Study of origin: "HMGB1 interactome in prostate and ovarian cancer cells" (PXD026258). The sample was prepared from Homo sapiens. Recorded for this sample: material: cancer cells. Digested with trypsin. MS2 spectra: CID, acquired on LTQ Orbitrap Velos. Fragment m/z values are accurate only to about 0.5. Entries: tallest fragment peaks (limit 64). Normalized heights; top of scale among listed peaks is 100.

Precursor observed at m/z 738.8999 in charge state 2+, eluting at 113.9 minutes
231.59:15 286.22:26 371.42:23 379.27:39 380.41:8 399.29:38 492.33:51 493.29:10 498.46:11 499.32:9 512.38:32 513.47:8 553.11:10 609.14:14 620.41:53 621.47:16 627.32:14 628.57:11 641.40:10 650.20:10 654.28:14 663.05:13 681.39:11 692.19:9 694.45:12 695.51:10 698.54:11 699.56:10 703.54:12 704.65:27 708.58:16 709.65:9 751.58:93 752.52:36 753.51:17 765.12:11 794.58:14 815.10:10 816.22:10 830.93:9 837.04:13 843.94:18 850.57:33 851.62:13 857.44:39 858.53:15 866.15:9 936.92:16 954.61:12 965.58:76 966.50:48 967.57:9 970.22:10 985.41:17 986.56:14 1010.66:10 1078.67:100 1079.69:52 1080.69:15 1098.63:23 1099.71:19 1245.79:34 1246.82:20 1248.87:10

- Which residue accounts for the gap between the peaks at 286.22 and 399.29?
  The gap amounts to 113.07; the matching residue is leucine or isoleucine (L/I) at residue mass 113.08.

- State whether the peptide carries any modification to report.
  Modifications to report: none.

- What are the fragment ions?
  379.27,y3
492.33,y4
620.41,y5
751.58,y6
850.57,y7
965.58,y8
1078.67,y9
1248.87,y11
286.22,b3
399.29,b4
512.38,b5
627.32,b6
857.44,b8
1098.63,b10
1245.79,b11
380.41,y3 iso1
493.29,y4 iso1
513.47,b5 iso1
621.47,y5 iso1
752.52,y6 iso1
851.62,y7 iso1
858.53,b8 iso1
966.50,y8 iso1
1079.69,y9 iso1
1099.71,b10 iso1
1246.82,b11 iso1

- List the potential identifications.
  DLGILDVMQIFGR [0.99]